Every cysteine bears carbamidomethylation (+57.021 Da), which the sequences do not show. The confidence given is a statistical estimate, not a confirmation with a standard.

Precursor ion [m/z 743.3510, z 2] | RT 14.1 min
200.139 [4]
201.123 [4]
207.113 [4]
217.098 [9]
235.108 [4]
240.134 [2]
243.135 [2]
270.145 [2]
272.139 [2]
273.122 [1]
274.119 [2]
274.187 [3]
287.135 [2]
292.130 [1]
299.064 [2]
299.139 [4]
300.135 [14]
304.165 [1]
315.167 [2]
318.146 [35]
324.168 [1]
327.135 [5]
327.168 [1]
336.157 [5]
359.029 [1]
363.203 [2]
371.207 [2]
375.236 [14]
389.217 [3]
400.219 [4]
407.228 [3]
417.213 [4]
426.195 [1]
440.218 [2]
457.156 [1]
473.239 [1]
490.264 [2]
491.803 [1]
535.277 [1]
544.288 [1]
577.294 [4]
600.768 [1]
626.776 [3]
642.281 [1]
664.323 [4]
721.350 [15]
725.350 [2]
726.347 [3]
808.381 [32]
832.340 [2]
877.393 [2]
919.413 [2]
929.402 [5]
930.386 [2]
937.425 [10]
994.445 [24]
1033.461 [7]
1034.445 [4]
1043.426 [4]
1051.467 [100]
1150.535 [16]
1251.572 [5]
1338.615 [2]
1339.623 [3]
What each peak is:
274.187	y2
375.236	y3
490.264	y4
577.294	y5
664.323	y6
721.350	y7
808.381	y8
937.425	y9
994.445	y10
1051.467	y11
1150.535	y12
1251.572	y13
1338.615	y14
235.108	b2
336.157	b3
473.239	y4-NH3
919.413	y9-H2O
1033.461	y11-H2O
1034.445	y11-NH3
217.098	b2-H2O
318.146	b3-H2O
417.213	b4-H2O
207.113	a2
201.123	TV internal
315.167	TVGG internal
1339.623	y14 iso1
Possible peptides:
1. FSTVGGESGSSDTVR	probable
Modified residues: none; Formula: C60H96N18O26; Calculated mass: 1484.6743 Da; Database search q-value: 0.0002; From protein: Catalase (LOC113521268, A0A6J1X0T9); Residues: 111-125; Taxon: Galleria mellonella; Measured neutral mass: 1484.687 Da; Order taken from the database: V14-R15

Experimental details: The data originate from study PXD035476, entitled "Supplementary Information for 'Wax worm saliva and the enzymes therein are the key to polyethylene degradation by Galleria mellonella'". The sample comes from Galleria mellonella. Recorded for this sample: material: saliva; time: larva; medium: beeswax. Peptides were generated by digestion with trypsin. Data were collected on Q Exactive HF.